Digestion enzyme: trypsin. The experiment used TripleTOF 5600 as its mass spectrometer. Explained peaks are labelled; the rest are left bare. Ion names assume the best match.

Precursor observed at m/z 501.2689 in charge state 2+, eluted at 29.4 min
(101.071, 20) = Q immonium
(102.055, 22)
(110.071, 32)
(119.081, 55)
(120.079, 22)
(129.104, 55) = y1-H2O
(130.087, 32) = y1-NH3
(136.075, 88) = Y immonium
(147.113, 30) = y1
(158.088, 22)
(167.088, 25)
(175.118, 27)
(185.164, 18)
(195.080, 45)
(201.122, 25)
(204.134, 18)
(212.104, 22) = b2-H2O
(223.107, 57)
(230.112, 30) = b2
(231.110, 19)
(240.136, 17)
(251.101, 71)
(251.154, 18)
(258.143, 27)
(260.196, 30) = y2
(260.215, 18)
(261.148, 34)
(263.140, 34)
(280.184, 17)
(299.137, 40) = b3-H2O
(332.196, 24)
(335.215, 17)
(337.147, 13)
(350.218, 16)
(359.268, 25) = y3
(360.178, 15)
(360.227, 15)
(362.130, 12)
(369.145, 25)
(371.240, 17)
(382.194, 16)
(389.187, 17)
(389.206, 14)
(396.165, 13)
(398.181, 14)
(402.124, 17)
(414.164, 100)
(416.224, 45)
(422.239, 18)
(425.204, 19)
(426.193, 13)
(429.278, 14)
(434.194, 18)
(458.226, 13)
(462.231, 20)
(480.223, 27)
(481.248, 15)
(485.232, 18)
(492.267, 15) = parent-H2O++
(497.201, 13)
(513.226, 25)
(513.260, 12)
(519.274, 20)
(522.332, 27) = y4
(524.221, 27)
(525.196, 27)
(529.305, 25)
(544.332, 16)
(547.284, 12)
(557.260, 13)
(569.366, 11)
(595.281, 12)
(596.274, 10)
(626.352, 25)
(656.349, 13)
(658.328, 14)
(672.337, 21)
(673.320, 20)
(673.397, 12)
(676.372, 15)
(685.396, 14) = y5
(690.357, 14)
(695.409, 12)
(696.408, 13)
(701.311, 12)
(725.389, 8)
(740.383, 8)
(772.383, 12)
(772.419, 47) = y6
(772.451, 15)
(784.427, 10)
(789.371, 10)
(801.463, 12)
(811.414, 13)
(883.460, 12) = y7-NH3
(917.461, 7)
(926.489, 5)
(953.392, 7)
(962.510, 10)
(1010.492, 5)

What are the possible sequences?
TQSYYVIK
Estimated probability: 99%